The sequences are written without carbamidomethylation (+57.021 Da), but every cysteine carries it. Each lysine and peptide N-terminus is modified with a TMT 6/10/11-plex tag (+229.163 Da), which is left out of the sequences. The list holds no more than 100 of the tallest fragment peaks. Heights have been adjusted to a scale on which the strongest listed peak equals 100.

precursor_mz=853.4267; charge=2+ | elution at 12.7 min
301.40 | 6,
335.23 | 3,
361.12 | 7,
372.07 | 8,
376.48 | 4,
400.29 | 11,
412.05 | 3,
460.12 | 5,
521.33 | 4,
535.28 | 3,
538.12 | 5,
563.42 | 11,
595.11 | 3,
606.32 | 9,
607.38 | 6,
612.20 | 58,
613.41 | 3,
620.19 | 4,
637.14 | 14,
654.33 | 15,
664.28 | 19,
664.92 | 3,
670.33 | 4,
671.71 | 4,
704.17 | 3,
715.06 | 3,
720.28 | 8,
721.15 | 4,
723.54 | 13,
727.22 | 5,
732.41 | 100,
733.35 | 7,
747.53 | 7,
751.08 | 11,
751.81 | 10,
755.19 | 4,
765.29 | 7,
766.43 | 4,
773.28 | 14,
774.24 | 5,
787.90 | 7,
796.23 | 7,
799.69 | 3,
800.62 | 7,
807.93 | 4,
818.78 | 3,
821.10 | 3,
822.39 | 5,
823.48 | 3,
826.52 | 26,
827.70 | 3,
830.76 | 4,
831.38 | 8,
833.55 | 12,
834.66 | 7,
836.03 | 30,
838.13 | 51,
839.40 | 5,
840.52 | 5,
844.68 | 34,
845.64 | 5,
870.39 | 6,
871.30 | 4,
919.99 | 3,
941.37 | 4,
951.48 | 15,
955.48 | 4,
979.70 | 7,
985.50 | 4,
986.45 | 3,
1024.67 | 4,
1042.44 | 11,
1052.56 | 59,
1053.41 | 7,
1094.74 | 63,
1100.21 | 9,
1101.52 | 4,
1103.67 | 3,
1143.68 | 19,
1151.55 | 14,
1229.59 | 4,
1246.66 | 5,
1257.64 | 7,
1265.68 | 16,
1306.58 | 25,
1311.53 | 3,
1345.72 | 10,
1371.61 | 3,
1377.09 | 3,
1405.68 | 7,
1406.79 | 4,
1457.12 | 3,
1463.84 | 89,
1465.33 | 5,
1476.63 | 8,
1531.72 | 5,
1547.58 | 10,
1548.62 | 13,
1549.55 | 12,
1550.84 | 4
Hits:
1. AVYTTTLDYNCR (prob. 0.99)
Theoretical neutral mass: 1704.8344 Da | Mass error: +2.6 ppm | Taxon: Homo sapiens | Observed mass: 1704.839 Da | Residues the ladder does not order: T6-L7
Fragment ions: {"301.40": "b1", "335.23": "y2", "400.29": "b2", "535.28": "a3", "563.42": "b3", "612.20": "y4", "664.28": "b4", "727.22": "y5", "747.53": "b5-H2O", "822.39": "y6-H2O", "844.68": "precursor-H2O++", "941.37": "y7", "951.48": "a7", "979.70": "b7", "1042.44": "y8", "1094.74": "b8", "1143.68": "y9", "1257.64": "b9", "1306.58": "y10", "1371.61": "b10", "1405.68": "y11", "1406.79": "y11 13C", "1531.72": "b11"}

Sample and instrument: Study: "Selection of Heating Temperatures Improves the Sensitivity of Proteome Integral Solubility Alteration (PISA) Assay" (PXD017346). The sample was obtained from Homo sapiens. The sample: material: cell line lysate. Proteolytic enzyme: trypsin. Spectra from Orbitrap Fusion, fragmentation method CID. The fragment scans are low resolution (about ±0.5 m/z).